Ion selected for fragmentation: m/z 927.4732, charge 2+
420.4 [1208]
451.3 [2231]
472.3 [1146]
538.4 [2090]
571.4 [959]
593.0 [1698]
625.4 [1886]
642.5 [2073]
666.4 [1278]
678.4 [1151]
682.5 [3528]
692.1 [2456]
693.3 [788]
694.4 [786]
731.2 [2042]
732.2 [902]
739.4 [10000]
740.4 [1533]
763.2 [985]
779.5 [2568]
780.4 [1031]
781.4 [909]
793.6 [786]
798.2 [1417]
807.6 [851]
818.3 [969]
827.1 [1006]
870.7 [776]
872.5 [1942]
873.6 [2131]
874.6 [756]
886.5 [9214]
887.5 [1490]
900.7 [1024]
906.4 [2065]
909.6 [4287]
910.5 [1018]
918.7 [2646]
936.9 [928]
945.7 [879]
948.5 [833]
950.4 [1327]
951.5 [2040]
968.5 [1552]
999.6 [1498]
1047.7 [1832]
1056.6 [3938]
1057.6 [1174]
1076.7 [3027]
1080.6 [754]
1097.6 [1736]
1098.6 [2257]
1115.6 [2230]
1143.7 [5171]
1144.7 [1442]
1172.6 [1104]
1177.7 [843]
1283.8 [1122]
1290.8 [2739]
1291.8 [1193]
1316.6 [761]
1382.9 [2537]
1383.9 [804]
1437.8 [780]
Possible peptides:
* NSQSFFSGLFGGSSK(+304.21): high, 99%
Modified residues: a TMTpro tag on K15
Elemental formula: C77[13C]7H125N19[15N]2O26
Precursor error: +2.1 ppm
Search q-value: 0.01
Protein match: Alpha-soluble NSF attachment protein (Napa, P54921)
Organism: Rattus norvegicus
Annotation: 451.3 y1, 538.4 y2, 625.4 y3, 682.5 y4, 739.4 y5, 886.5 y6, 999.6 y7, 1056.6 y8, 1143.7 y9, 1290.8 y10, 1437.8 y11, 827.1 y13 2+, 870.7 y14 2+, 798.2 b7, 968.5 b9, 1115.6 b10, 1172.6 b11, 1316.6 b13, 950.4 b9-H2O, 951.5 b9-NH3, 1097.6 b10-H2O, 1098.6 b10-NH3, 918.7 p-H2O 2+, 740.4 y5 13C, 887.5 y6 13C, 1057.6 y8 13C, 1144.7 y9 13C, 1291.8 y10 13C

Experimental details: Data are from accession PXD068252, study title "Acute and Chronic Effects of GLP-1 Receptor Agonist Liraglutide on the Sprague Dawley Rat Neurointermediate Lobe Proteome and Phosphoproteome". Organism: Rattus norvegicus. Sample details: material: neurointermediate lobe of pituitary; strain: Sprague Dawley; fraction: 10. Proteolysis: trypsin. Fragmentation: CID; instrument: Orbitrap Fusion Lumos. Fragment m/z values are accurate only to about 0.5.